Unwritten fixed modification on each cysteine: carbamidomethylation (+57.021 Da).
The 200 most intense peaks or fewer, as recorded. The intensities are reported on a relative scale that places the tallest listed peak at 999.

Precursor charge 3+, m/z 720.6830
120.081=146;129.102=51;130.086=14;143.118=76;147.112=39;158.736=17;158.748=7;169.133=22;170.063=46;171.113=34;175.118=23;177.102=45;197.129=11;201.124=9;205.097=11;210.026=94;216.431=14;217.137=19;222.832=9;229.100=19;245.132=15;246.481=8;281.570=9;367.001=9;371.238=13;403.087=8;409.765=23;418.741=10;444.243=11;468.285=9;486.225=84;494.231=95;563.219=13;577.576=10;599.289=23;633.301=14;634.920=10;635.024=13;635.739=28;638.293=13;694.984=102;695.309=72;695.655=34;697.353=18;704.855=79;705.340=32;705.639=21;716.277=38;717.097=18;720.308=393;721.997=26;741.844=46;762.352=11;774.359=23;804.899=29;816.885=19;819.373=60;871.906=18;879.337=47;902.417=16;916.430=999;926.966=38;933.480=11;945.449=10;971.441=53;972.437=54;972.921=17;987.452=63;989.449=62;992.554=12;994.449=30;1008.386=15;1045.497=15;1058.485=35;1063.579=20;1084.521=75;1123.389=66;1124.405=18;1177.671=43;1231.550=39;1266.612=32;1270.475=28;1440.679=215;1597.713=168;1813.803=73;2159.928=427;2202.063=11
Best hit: LMAGCAAVGASLAAPGGLCEQR, very strong
PTMs: only the fixed ones
Molecular formula: C88H150N28O29S3
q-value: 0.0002
Protein's organism: Homo sapiens
Identified fragments:
* 175.118 = y1
* 217.137 = a2
* 245.132 = b2
* 494.231 = y9++
* 705.340 = y5
* 762.352 = y6
* 774.359 = b8
* 819.373 = y7
* 902.417 = b10
* 916.430 = y8
* 971.441 = b11-H2O
* 972.437 = b11-H2O isotope
* 987.452 = y9
* 989.449 = b11
* 1058.485 = y10
* 1084.521 = b12-H2O

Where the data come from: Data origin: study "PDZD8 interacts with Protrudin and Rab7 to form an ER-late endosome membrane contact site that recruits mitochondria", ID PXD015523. Sample organism: Homo sapiens. Experimental condition: strain: HCT116; material: cells; treatment: DSP crosslinking; extract: immunoprecipitation, on-bead tryptic digest. The digestion used trypsin. The mass spectrometer was Q Exactive Plus. Note that fragments of known charge are reported as if singly charged.